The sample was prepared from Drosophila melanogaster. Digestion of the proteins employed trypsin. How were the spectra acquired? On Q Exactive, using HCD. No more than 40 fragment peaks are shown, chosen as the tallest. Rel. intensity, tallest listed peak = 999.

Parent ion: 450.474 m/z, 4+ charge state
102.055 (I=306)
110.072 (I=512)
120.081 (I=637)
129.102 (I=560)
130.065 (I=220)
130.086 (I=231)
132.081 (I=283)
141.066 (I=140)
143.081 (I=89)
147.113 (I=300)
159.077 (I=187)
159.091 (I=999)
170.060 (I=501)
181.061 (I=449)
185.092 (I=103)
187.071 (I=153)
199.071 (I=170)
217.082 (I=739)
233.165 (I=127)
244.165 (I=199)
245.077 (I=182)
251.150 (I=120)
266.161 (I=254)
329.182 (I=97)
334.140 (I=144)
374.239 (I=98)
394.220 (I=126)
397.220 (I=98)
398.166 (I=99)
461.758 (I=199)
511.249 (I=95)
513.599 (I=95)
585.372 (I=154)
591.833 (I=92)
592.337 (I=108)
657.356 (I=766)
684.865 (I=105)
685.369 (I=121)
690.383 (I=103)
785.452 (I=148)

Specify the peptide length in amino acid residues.
The peptide has 15 residues.

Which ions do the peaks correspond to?
imm. E	102.055
imm. H	110.072
imm. F	120.081
y1-H2O	129.102
y1-NH3	130.086
y1	147.113
int GE-CO	159.077
imm. W	159.091
int GE	187.071
a2	217.082
b2	245.077
int LH	251.150
int HK	266.161
y6^2	329.182
int GEF	334.140
y3	374.239
int PADN	398.166
y8^2	461.758
int PADNL	511.249
y10^2	591.833
y10^2+i	592.337
y6	657.356
y12^2	684.865
y12^2+i	685.369
y7	785.452

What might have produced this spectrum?
DEWGEFLHKPADNLK
Reliability: 99%

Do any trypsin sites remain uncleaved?
The peptide contains none.

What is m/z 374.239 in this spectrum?
The ion y3 gives the peak at m/z 374.239; it corresponds to the last 3 residues (NLK), charge 1+.